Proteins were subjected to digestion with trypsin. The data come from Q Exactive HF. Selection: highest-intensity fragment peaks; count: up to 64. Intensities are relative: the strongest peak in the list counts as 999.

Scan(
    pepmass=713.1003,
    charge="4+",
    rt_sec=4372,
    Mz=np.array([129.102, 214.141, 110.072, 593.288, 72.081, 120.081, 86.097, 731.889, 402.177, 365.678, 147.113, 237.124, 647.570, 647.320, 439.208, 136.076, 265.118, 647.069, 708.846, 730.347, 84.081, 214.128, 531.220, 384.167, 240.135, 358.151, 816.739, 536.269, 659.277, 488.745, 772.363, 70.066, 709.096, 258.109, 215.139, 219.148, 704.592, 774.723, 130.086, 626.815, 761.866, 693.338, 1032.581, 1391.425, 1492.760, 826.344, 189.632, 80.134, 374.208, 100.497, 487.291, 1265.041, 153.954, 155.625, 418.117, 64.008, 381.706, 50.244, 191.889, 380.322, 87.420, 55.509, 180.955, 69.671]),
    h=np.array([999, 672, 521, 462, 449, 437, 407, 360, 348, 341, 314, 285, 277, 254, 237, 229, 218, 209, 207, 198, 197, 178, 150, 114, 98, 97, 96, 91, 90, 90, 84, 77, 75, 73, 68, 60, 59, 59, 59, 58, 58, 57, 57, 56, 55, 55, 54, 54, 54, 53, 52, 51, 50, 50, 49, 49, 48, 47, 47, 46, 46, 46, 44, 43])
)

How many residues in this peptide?
Number of residues: 26.

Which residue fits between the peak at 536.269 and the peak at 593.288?
A gap of 57.019 fits glycine (G), residue mass 57.021.

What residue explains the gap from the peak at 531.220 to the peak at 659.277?
Observed 128.057, residue mass 128.059, matched to glutamine (Q).

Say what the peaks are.
147.113: y1; 536.269: y6; 593.288: y7; 730.347: y8; 365.678: y8^2+; 439.208: y9^2+; 488.745: y10^2+; 626.815: y12^2+; 731.889: y14^2+; 693.338: y20^3+; 816.739: y23^3+; 647.069: y24^4+; 265.118: b2; 402.177: b3; 531.220: b4; 659.277: b5; 772.363: b6; 129.102: y1-H2O; 130.086: y1-NH3; 384.167: b3-H2O; 237.124: a2; 708.846: parent-NH3^4+; 258.109: int(EQ); 374.208: int(PLY); 487.291: int(PLYL); 70.066: imm(P); 72.081: imm(V); 84.081: imm(K-NH3); 86.097: imm(L/I); 110.072: imm(H); 120.081: imm(F); 136.076: imm(Y); 647.320: y24^4+ iso1; 647.570: y24^4+ iso2; 709.096: parent-NH3^4+ iso1

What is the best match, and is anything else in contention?
1. YTHEQIGGDEEKPLYLVFHGGSGSTK, very strong, 99%